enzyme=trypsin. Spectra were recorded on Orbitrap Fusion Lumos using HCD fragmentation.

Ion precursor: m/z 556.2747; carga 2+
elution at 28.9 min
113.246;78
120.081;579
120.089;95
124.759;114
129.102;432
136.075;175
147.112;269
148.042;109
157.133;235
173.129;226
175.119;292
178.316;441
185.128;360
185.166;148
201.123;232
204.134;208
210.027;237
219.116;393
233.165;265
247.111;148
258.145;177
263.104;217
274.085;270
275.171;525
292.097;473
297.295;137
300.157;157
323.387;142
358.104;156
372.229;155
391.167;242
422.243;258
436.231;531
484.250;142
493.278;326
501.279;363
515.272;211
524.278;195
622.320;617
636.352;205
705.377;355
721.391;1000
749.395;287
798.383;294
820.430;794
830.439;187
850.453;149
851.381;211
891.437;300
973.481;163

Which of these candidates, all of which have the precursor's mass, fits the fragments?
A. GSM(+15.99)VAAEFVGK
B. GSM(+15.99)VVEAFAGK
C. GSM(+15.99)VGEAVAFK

GSM(+15.99)VVEAFAGK (B).

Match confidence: confident, 99%
Peak labels: y7+ at 721.391, y6+ at 622.320, immonium F at 120.081, y3+ at 275.171, b3+ at 292.097, y1-H2O+ at 129.102, y5+ at 493.278, b3-H2O+ at 274.085, y1+ at 147.112, y4+ at 422.243, b4+ at 391.167, y2+ at 204.134, p-CH4SO++ at 524.278, y3-NH3+ at 258.145, internal-VEA at 300.157, y9++ at 484.250